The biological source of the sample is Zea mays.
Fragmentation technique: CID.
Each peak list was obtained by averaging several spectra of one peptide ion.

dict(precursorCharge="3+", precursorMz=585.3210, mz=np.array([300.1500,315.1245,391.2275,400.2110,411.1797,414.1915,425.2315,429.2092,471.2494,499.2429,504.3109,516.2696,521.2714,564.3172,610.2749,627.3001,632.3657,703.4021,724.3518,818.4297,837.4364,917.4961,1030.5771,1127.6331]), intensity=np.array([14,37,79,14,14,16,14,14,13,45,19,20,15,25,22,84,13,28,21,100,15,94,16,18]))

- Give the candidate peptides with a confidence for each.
  AQDLAQPLVDAQIPFK
Confidence in the match: secure, 99%
Also possible: nothing close

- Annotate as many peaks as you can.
  m/z 818.4297: y7
m/z 917.4961: y8
m/z 627.3001: b6
m/z 391.2275: y3
m/z 499.2429: b5
m/z 315.1245: b3
m/z 703.4021: y6
m/z 564.3172: y10^2
m/z 610.2749: b6-17
m/z 724.3518: b7
m/z 504.3109: y4
m/z 1127.6331: y10
m/z 1030.5771: y9
m/z 414.1915: internal VDAQ
m/z 837.4364: b8
m/z 425.2315: internal PLVD
m/z 411.1797: b4-17
m/z 300.1500: internal DLA
m/z 471.2494: a5
m/z 632.3657: y5

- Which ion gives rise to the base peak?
  The ion at m/z 818.4297 is y7, corresponding to the last 7 residues (DAQIPFK), charge 1+.

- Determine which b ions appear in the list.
  b3, b5, b6, b7 and b8.

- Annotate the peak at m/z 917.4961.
  m/z 917.4961 is labelled y8, which refers to the last 8 residues (VDAQIPFK), charge 1+.